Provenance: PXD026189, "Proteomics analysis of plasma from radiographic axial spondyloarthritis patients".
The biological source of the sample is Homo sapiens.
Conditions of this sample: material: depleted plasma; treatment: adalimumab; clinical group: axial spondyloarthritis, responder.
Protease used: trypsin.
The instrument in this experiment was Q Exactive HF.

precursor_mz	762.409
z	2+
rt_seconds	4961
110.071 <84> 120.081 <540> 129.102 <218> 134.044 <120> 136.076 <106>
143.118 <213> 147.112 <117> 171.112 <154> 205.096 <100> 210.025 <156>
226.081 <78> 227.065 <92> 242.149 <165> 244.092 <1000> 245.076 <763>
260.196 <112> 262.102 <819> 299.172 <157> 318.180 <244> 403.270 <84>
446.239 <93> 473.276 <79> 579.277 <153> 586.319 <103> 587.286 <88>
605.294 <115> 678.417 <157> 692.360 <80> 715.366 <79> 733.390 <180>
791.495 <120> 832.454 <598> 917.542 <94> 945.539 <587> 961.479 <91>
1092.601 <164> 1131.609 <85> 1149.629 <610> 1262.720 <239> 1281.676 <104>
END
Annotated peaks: 134.044 [y1], 262.102 [y2], 579.277 [y5], 692.360 [y6], 586.319 [b6], 733.390 [b7], 832.454 [b8], 945.539 [b9], 473.276 [b9++], 1092.601 [b10], 1149.629 [b11], 1262.720 [b12], 244.092 [y2-H2O], 245.076 [y2-NH3], 1131.609 [b11-H2O], 917.542 [a9], 143.118 [int(GI-CO)], 171.112 [int(GI)], 205.096 [int(FG)], 242.149 [int(IQ)], 299.172 [int(GIQ)], 318.180 [int(AFV)], 446.239 [int(FGIQ)], 120.081 [imm F]
ID: KVEGTAFVIFGIQD (0.99)
Modifications: none | Chemical formula: C71H110N16O21 | Calculated monoisotopic mass: 1522.8031 Da | Share of listed intensity explained: 80% | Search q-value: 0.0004 | Peptide ends: one end was not made by the enzyme | Residues whose order the peaks leave open: K1-A6